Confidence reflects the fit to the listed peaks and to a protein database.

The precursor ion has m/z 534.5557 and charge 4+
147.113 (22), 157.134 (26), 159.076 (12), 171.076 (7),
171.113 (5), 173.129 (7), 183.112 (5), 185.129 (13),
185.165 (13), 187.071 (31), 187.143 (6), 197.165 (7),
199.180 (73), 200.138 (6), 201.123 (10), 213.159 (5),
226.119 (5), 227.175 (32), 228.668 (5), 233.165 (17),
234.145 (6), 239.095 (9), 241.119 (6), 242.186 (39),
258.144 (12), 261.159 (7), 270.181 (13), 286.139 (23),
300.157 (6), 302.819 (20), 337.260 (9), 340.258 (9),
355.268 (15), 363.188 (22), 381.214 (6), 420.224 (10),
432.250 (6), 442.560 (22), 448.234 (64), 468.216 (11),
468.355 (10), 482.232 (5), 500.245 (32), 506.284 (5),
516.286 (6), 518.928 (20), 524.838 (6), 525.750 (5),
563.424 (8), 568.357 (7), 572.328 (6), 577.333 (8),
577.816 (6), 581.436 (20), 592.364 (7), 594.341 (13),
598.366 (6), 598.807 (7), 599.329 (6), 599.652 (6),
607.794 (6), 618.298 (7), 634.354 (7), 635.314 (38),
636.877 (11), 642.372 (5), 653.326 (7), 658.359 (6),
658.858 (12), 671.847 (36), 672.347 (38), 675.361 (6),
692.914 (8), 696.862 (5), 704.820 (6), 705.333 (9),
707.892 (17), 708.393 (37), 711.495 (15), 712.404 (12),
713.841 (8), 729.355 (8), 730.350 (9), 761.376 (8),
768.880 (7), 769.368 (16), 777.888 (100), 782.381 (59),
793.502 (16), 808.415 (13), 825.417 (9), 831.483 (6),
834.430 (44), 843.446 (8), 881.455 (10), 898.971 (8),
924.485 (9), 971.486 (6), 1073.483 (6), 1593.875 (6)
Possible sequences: {"LLLKLPDLRTLNNMHSEK": "confident, 99%"}
Mods: none
Elemental formula: C94H163N27O27S
Calculated monoisotopic mass: 2134.1932 Da
Mass error: +0.2 ppm
Share of listed intensity explained: 43%
Taxon: Mus musculus
Measured neutral mass: 2134.194 Da
Order not shown by the fragments: L8-M14, S16-E17
Explained peaks: 777.888: y13²⁺ | 199.180: a2 | 448.234: y11³⁺ | 834.430: y14²⁺ | 672.347: y11²⁺+i | 671.847: y11²⁺ | 227.175: b2 | 500.245: y4 | 147.113: y1 | 363.188: y3 | 581.436: b5 | 518.928: y13³⁺ | 769.368: y13-NH3²⁺ | 355.268: int. LLK | 712.404: p³⁺ | 258.144: y2-H2O | 468.355: b4 | 340.258: b3 | 825.417: y14-H2O²⁺ | 729.355: y12²⁺ | 563.424: b5-H2O | 768.880: y13-H2O²⁺ | 482.232: y4-H2O | 506.284: y17⁴⁺

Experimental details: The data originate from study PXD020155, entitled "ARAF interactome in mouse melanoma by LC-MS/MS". Sample: Mus musculus. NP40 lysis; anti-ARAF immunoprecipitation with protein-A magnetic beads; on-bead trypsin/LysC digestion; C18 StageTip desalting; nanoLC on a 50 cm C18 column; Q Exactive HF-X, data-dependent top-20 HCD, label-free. The sample: strain: NRAS-mutated mouse melanoma cells; material: cultured melanoma cells; medium: HAM F-12 with 10% fetal bovine serum; extract: anti-ARAF immunoprecipitation, on-bead tryptic digest. The sample was digested using trypsin. The mass spectrometer used was Q Exactive HF-X, with HCD as the fragmentation method.